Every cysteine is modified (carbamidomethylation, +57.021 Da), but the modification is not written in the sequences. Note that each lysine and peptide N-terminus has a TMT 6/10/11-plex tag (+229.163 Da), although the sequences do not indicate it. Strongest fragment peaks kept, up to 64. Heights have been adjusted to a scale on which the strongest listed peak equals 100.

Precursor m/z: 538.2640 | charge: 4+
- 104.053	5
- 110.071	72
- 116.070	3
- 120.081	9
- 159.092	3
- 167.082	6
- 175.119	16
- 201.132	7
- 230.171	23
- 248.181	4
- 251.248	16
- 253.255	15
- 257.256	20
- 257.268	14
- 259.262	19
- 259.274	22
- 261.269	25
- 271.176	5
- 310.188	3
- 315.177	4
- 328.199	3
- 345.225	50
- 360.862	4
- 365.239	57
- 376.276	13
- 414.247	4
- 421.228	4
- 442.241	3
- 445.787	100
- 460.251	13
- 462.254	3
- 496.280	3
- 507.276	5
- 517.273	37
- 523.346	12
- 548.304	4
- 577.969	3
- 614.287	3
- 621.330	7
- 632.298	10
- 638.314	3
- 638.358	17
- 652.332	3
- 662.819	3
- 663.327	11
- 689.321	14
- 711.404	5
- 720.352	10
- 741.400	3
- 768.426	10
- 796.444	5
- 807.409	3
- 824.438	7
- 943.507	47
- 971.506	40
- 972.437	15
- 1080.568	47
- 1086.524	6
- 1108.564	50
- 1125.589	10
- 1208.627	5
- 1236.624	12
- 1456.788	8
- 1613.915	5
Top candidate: FGNDGHDLCHGGMFK - 99%
Calculated monoisotopic mass: 2149.0239 Da; Intensity explained: 20%; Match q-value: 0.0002; Species: Mytilus galloprovincialis; Precursor neutral mass: 2149.027 Da; Residues the ladder does not order: F1-N3, H6-D7, L8-H10, G12-M13
Fragment assignments:
- 104.053	5 M immonium
- 110.071	72 H immonium
- 116.070	3 none
- 120.081	9 F immonium
- 159.092	3 none
- 167.082	6 none
- 175.119	16 none
- 201.132	7 none
- 230.171	23 whole tag
- 248.181	4 none
- 251.248	16 none
- 253.255	15 none
- 257.256	20 none
- 257.268	14 none
- 259.262	19 none
- 259.274	22 none
- 261.269	25 none
- 271.176	5 none
- 310.188	3 none
- 315.177	4 none
- 328.199	3 none
- 345.225	50 none
- 360.862	4 none
- 365.239	57 none
- 376.276	13 y1
- 414.247	4 none
- 421.228	4 none
- 442.241	3 none
- 445.787	100 none
- 460.251	13 none
- 462.254	3 none
- 496.280	3 none
- 507.276	5 none
- 517.273	37 none
- 523.346	12 y2
- 548.304	4 b3
- 577.969	3 none
- 614.287	3 none
- 621.330	7 none
- 632.298	10 none
- 638.314	3 y9-H2O++
- 638.358	17 none
- 652.332	3 none
- 662.819	3 none
- 663.327	11 b4
- 689.321	14 none
- 711.404	5 y4
- 720.352	10 b5
- 741.400	3 none
- 768.426	10 y5
- 796.444	5 none
- 807.409	3 none
- 824.438	7 none
- 943.507	47 none
- 971.506	40 none
- 972.437	15 b7
- 1080.568	47 none
- 1086.524	6 none
- 1108.564	50 none
- 1125.589	10 none
- 1208.627	5 none
- 1236.624	12 none
- 1456.788	8 none
- 1613.915	5 none

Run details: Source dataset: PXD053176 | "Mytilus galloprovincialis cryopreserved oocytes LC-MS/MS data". In terms of species, the sample is from Mytilus galloprovincialis. Conditions of this sample: material: oocytes; multiplexed conditions: seawater control, DMSO 1.5 M, ethylene glycol 1.5 M, each cryoprotectant with flash freezing or monitored slow freezing; fraction: 6. Digest: trypsin. Spectrometer: LTQ Orbitrap Elite.